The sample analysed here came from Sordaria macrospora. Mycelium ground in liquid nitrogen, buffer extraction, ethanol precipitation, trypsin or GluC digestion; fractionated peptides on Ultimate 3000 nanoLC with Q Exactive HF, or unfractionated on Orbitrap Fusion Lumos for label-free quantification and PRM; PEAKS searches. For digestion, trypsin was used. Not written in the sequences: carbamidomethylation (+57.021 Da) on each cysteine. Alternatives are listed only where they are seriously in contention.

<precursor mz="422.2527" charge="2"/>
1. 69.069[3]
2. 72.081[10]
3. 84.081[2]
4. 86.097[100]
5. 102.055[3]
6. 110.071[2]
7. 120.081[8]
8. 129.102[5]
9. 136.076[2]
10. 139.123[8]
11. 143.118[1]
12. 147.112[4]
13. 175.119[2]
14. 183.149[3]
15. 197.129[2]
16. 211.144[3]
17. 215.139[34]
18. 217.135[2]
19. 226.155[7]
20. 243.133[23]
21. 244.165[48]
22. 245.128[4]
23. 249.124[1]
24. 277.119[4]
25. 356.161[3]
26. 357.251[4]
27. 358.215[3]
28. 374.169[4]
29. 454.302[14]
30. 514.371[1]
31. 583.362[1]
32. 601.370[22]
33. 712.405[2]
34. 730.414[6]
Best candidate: IEPFLPK (fairly confident)
Mods: none
Elemental formula: C42H66N8O10
Calculated mass: 842.4902 Da
Error: +0.8 ppm
Intensity explained: 84%
Cleavages seen: 5 of 6
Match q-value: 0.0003
Protein match: RFX-type winged-helix domain-containing protein (SMACR_06634, A0A8S8ZMR7)
Residues whose order the peaks leave open: P3-F4
Peak labels: 84.081 is imm K-NH3 | 86.097 is imm L/I | 102.055 is imm E | 120.081 is imm F | 129.102 is y1-H2O | 147.112 is y1 | 183.149 is internal LP-CO | 211.144 is internal LP | 215.139 is a2 | 217.135 is internal PF-CO | 226.155 is y2-H2O | 243.133 is b2 | 244.165 is y2 | 245.128 is internal PF | 356.161 is internal EPF-H2O | 357.251 is y3 | 374.169 is internal EPF | 601.370 is y5 | 712.405 is y6-H2O | 730.414 is y6